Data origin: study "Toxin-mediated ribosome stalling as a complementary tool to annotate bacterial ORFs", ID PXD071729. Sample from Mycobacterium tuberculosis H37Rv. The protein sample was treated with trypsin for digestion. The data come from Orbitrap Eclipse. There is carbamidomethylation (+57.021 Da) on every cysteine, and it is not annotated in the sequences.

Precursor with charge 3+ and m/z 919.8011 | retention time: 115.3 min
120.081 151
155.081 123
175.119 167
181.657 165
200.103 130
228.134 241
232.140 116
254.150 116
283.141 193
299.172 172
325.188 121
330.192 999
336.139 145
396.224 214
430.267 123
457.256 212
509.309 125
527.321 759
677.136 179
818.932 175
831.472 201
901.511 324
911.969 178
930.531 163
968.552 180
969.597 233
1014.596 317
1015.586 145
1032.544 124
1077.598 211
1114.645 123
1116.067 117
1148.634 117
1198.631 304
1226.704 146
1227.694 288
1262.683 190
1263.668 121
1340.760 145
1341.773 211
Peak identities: [(120.081, "immonium F"), (200.103, "b3+"), (283.141, "b4-H2O+"), (396.224, "b5-H2O+"), (430.267, "y4+"), (509.309, "b6-H2O+"), (527.321, "b6+"), (1198.631, "y11+")]
Peptide call: AGATLINMEFVQFHPTGMVWPPSVK
Chance of being right: 60%
Likely also present: GPVDEDLVLGVTLIADGR [z=2] - b2+ 155.081, y1+ 175.119, y2+ 232.140, b3+ 254.150, y9+ 901.511, y10+ 1014.596, y13+ 1341.773